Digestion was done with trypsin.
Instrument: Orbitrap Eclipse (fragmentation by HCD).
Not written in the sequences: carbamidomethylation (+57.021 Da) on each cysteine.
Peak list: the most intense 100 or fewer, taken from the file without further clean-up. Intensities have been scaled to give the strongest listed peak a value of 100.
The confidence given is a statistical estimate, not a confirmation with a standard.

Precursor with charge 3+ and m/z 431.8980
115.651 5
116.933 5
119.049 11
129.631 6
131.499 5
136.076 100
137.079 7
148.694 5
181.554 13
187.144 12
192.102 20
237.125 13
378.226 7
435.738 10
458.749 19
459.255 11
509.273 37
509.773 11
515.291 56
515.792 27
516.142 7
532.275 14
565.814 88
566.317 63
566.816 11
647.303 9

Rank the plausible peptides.
YTLLRDRDEL, probability 99%

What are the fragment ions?
136.076: imm(Y), 137.079: imm(Y) M+1, 237.125: a2, 458.749: y7 2+, 459.255: y7 2+ M+1, 515.291: y8 2+, 515.792: y8 2+ M+1, 532.275: y4, 565.814: y9 2+, 566.317: y9 2+ M+1, 566.816: y9 2+ M+2, 647.303: y5

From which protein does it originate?
Endoplasmic reticulum resident protein 44 (ERP44, Q9BS26), residues 397 to 406.

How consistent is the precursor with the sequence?
Theoretical m/z 431.8981; mass error -0.2 ppm.